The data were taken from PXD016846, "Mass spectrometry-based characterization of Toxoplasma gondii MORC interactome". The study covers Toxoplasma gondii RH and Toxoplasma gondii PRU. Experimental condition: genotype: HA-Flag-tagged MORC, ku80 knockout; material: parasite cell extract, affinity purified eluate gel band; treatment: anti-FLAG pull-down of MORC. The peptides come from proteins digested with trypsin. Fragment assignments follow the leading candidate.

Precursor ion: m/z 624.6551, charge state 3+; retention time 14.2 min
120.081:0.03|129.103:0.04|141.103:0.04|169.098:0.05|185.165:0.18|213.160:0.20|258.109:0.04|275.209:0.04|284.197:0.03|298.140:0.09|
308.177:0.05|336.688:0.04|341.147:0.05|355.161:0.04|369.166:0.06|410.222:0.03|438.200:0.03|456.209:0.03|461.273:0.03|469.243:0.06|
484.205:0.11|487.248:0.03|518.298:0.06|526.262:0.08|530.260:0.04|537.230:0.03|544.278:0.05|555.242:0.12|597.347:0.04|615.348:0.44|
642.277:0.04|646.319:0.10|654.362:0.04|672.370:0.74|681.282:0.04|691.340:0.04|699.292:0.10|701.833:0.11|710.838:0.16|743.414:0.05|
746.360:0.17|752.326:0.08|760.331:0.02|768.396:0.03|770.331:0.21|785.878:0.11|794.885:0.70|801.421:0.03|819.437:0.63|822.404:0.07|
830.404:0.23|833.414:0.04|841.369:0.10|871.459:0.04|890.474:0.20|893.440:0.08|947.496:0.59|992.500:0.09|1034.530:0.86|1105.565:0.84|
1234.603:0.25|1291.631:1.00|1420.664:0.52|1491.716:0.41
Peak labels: 1291.631 = y14 | 1034.530 = y11 | 1105.565 = y12 | 672.370 = y7 | 794.885 = y17^2 | 819.437 = y8 | 947.496 = y10 | 1420.664 = y15 | 615.348 = y6 | 1491.716 = y16 | 1234.603 = y13 | 830.404 = y18^2 | 890.474 = y9 | 213.160 = b2 | 185.165 = a2 | 746.360 = y16^2 | 710.838 = y15^2 | 555.242 = internal PAEGEA | 701.833 = y15-18^2 | 785.878 = y17-18^2 | 484.205 = internal PAEGE | 646.319 = y14^2 | 298.140 = internal PAE | 518.298 = y5 | 469.243 = internal PGGEK | 308.177 = y6^2 | 544.278 = y12-18^2 | 169.098 = internal AP | 341.147 = internal PGGE | 654.362 = y7-18 | 530.260 = y17^3 | 275.209 = y2 | 355.161 = internal PAEG | 336.688 = y7^2 | 141.103 = internal AP-28 | 258.109 = internal AEG | 129.103 = y1-18 | 801.421 = y8-18 | 461.273 = y4 | 120.081 = immonium F | 410.222 = y8^2 | 284.197 = b3
Peptide: VLAPAEGEASGAFGPGGEKK
Assignment confidence: almost certain, 99%
Elemental formula: C82H130N22O28 | Precursor mass error: +0.5 ppm | Explained intensity: 88% | Backbone bonds with an ion: 16 of 19 | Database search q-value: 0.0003 | Neutral mass: 1870.943 Da | Order taken from the database: V1-L2, G17-E18